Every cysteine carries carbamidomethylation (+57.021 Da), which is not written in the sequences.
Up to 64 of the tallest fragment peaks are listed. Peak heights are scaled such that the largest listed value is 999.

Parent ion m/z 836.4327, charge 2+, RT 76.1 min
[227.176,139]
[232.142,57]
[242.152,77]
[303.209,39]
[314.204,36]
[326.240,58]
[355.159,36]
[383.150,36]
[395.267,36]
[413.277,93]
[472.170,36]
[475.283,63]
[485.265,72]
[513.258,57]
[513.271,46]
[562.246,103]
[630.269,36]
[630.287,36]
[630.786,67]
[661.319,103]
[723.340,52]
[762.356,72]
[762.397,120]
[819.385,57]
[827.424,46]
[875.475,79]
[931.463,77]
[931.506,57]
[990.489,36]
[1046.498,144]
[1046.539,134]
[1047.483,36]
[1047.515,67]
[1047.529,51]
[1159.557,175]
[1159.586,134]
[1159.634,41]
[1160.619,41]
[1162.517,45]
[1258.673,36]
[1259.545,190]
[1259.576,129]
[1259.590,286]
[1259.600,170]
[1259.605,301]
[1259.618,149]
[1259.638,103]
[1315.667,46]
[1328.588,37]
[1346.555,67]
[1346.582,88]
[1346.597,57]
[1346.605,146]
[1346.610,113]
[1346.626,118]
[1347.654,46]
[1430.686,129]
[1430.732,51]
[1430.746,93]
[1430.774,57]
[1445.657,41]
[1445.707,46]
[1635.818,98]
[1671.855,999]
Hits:
1. LLVSPDGDITVTNDGR: 99%
Mods: none | Mass error: +2.0 ppm | Explained intensity: 37% | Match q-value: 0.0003 | Protein match: T-complex protein 1 subunit epsilon (D915_007906, A0A4E0RK69) | Residues: 69-84 | Precursor neutral mass: 1670.851 Da
Interpreted peaks: [(227.176, "b2"), (232.142, "y2"), (326.240, "b3"), (395.267, "b4-H2O"), (413.277, "b4"), (630.287, "y12 2+"), (661.319, "y6"), (723.340, "y14 2+"), (827.424, "precursor-H2O 2+"), (875.475, "y8"), (990.489, "y9"), (1047.515, "y10"), (1162.517, "y11"), (1259.590, "y12"), (1328.588, "y13-H2O"), (1346.610, "y13"), (1445.707, "y14"), (1671.855, "precursor")]

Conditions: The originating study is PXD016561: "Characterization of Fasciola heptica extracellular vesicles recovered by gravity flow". Sample from Fasciola hepatica. Conditions of this sample: material: extracellular vesicles from excretory-secretory products; time: adult stage, 5 h culture; extract: gravity flow dialysis isolation. The protease used was trypsin.